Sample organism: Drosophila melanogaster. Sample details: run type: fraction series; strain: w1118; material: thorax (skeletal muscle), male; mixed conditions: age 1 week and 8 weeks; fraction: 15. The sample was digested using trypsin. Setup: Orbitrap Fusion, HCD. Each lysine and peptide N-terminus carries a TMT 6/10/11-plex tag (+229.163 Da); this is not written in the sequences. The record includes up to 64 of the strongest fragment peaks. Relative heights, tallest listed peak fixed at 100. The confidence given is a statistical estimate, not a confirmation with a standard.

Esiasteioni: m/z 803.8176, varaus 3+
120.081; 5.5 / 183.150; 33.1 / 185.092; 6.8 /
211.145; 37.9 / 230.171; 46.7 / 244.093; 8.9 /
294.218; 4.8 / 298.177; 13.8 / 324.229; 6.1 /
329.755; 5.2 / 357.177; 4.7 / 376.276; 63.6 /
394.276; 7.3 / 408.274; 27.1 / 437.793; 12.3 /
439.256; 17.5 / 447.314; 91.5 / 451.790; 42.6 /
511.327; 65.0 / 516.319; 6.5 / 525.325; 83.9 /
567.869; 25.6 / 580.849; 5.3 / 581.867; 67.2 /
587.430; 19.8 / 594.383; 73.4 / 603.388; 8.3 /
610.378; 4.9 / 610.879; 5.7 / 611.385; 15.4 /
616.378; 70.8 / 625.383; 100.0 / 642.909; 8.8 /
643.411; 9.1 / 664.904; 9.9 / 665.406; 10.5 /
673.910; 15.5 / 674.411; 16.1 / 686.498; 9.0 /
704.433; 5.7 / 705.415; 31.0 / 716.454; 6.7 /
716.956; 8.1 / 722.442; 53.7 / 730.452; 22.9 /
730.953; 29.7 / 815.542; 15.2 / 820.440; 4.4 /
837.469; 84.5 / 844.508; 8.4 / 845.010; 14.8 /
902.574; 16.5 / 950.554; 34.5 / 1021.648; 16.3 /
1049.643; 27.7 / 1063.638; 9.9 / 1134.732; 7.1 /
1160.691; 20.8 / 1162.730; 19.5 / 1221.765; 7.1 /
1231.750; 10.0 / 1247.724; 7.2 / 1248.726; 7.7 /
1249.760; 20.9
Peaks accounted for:
376.276: y1
447.314: y2
594.383: y3
722.442: y4
837.469: y5
950.554: y6
1063.638: y7
1160.691: y8
580.849: y8 2+
1247.724: y9
587.430: b1
294.218: b1 2+
686.498: b2
815.542: b3
408.274: b3 2+
902.574: b4
451.790: b4 2+
1049.643: b5
525.325: b5 2+
1162.730: b6
581.867: b6 2+
1249.760: b7
625.383: b7 2+
673.910: b8 2+
730.452: b9 2+
844.508: b11 2+
704.433: y4-H2O
705.415: y4-NH3
820.440: y5-NH3
516.319: b5-H2O 2+
1231.750: b7-H2O
616.378: b7-H2O 2+
664.904: b8-H2O 2+
1021.648: a5
1134.732: a6
1221.765: a7
183.150: int PL-CO
185.092: int SP
211.145: int PL
244.093: int DQ
298.177: int LSP
324.229: int PLI
357.177: int IDQ
439.256: int PLID
120.081: immonium F
230.171: whole tag
665.406: b8-H2O 2+ isotope
674.411: b8 2+ isotope
730.953: b9 2+ isotope
845.010: b11 2+ isotope
1248.726: y9 isotope
Assignment: KVESFLSPLIDQFAK (99%)
Elemental formula: C105[13C]12H188N21[15N]3O29
Precursor mass error: +0.9 ppm
Explained intensity: 88%
Neutral mass: 2408.431 Da
Residues whose order the peaks leave open: none